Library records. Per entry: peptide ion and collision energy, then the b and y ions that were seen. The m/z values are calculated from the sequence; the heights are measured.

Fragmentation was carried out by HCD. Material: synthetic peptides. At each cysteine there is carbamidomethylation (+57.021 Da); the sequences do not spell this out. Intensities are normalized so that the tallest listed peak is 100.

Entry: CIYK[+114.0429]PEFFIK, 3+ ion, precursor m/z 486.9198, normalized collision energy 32
147.113 33 y1
260.197 28 y2
274.122 52 b2
340.165 6 b4(2+)
390.718 17 y6(2+)
407.265 17 y3
437.185 18 b3
511.787 7 y7(2+)
554.334 41 y4
683.376 18 y5
780.429 100 y6

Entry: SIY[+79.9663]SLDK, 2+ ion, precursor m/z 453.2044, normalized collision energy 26
147.113 4 y1
201.123 15 b2
262.140 6 y2
375.224 2 y3
409.688 10 y6(2+)
444.153 4 b3
462.256 7 y4
531.185 2 b4
705.286 100 y5
818.370 3 y6

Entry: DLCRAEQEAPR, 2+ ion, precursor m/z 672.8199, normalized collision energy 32
175.119 18 y1
229.118 3 b2
272.172 12 y2
343.209 29 y3
389.149 3 b3
437.198 3 b7(2+)
472.251 4 y4
478.749 5 y8(2+)
501.719 3 b8(2+)
545.250 6 b4
558.764 6 y9(2+)
600.310 14 y5
615.306 100 y10(2+)
616.287 2 b5
729.353 7 y6
745.330 11 b6
800.390 21 y7
873.388 5 b7
1002.431 27 b8
1073.468 20 b9
1170.521 4 b10